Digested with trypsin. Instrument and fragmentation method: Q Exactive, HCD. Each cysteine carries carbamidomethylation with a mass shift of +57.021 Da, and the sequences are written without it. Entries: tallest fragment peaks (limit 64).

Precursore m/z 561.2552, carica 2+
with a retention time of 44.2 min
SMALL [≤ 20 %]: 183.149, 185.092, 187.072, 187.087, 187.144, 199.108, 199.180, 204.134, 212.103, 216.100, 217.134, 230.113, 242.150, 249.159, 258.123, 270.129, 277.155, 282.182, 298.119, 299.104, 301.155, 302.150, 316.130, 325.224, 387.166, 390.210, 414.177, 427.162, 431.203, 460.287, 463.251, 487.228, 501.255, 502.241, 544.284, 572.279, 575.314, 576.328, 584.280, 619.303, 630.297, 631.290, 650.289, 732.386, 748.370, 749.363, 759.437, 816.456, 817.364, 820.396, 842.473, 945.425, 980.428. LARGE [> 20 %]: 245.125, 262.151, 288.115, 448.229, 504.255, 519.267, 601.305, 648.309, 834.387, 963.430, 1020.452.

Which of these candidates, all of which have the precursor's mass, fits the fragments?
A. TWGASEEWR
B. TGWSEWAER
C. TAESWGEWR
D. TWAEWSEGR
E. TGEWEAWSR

Result: E, TGEWEAWSR. Match counts for b and y ions: 2 for A, 2 for B, 1 for C, 2 for D and 8 for E.

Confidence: high
Assigned peaks: {"187.072": "internal GE", "245.125": "y2-NH3", "258.123": "internal AW", "262.151": "y2", "288.115": "b3", "298.119": "internal EW-H2O", "316.130": "internal EW", "387.166": "internal WEA", "431.203": "y3-NH3", "448.229": "y3", "501.255": "y4-H2O", "502.241": "y4-NH3", "519.267": "y4", "630.297": "y5-H2O", "648.309": "y5", "817.364": "y6-NH3", "834.387": "y6", "945.425": "y7-H2O", "963.430": "y7", "1020.452": "y8"}